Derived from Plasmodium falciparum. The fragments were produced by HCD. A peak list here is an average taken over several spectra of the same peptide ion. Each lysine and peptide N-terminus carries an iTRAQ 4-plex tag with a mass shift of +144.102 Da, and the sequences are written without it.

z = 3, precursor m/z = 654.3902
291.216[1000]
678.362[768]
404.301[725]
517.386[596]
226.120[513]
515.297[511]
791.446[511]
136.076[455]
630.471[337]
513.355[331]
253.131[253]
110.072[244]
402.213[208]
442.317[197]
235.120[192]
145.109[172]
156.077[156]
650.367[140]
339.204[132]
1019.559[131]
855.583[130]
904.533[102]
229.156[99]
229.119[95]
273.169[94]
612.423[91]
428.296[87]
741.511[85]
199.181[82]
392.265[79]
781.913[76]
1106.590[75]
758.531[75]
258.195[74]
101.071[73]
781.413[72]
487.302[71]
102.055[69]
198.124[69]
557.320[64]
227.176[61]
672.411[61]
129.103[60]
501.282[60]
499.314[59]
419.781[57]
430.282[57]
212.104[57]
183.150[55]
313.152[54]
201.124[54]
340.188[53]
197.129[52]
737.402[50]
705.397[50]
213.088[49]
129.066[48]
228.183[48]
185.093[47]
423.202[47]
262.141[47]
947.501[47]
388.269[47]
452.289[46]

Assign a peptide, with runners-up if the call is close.
  QELYLLDSPQILLK, 0.99

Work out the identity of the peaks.
ion	m/z
y(1)	291.216
b(4)	678.362
y(2)	404.301
y(3)	517.386
internal PQ	226.120
b(3)	515.297
b(5)	791.446
immonium Y	136.076
y(4)	630.471
b(2)	402.213
cleaved tag	145.109
a(4)	650.367
internal PQI	339.204
b(7)	1019.559
y(6)	855.583
b(6)	904.533
internal LD	229.119
b(1)	273.169
y(6)^2+	428.296
internal LL-CO	199.181
b(8)	1106.590
y(5)	758.531
immonium Q	101.071
a(3)	487.302
immonium E	102.055
internal PQ-CO	198.124
internal LL	227.176
y(6)-NH3^2+	419.781
internal SPQ	313.152
internal LD-CO	201.124
internal SP	185.093
internal PQIL	452.289

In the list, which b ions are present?
b1, b2, b3, b4, b5, b6, b7 and b8.

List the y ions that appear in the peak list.
y1, y2, y3, y4, y5 and y6.

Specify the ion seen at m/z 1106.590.
m/z 1106.590 is identified as b(8), representing the first 8 residues (QELYLLDS), charge 1+.